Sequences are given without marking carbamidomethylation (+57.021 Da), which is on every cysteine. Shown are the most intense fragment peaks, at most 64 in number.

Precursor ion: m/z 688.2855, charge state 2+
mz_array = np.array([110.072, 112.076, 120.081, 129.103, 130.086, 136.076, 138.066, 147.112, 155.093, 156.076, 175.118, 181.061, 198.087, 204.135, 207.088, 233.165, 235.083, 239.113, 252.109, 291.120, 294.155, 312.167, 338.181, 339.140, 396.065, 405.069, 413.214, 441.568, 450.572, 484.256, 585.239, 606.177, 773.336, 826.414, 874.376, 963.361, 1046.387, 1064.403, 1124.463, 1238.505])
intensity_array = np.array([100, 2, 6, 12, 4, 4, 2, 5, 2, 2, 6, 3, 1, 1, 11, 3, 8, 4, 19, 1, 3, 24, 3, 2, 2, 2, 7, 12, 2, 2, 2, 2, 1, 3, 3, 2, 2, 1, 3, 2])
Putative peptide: unknown
Precursor neutral mass: 1374.556 Da

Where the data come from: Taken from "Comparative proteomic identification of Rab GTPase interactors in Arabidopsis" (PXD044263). Sample species: Arabidopsis thaliana. The sample was digested using trypsin. Instrument of acquisition: Q Exactive.